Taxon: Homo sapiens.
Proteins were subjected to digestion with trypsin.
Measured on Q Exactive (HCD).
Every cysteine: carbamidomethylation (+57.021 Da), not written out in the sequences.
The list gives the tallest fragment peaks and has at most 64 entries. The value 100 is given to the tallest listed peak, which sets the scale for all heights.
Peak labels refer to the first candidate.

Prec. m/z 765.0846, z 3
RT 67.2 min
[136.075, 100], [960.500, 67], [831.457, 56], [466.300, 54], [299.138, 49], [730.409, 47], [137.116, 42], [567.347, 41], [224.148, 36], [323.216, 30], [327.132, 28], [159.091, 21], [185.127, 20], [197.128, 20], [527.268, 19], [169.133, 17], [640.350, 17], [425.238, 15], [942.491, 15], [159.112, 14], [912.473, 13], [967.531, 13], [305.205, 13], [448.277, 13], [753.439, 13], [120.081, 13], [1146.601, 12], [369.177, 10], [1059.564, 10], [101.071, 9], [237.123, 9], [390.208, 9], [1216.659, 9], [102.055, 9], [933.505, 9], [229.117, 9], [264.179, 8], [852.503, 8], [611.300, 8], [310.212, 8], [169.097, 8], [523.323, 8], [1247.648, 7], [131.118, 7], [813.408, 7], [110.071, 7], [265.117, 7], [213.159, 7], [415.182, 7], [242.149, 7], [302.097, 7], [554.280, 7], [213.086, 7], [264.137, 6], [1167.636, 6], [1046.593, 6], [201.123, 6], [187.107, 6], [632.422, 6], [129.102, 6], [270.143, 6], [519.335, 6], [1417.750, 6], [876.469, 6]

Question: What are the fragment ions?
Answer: 102.055: immonium E, 136.075: immonium Y, 159.112: int. SV-CO, 169.097: int. PA, 169.133: int. VP-CO, 185.127: y1, 187.107: int. SV, 197.128: int. VP, 201.123: int. LD-CO, 213.159: int. VL, 224.148: b2, 229.117: int. LD, 237.123: int. TY-CO, 265.117: int. TY, 270.143: int. TPA, 302.097: int. DEG, 305.205: b3-H2O, 310.212: int. PVL, 323.216: b3, 415.182: int. LDEG, 425.238: int. PVLD, 466.300: y4, 519.335: b5, 554.280: int. PVLDE, 567.347: y5, 611.300: int. PVLDEG, 632.422: b6, 730.409: y6, 831.457: y7, 933.505: b9, 942.491: y8-H2O, 960.500: y8, 1046.593: b10, 1059.564: y9, 1146.601: y10, 1216.659: b12-H2O, 1247.648: y11, 1417.750: y13

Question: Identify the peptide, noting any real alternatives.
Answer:
1. SK[Label:13C(6)15N(2)]VPVLDEGLTSVETYTPAIR[Label:13C(6)15N(4)] (prob. 99%)

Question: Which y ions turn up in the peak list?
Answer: y1, y4, y5, y6, y7, y8, y9, y10, y11 and y13.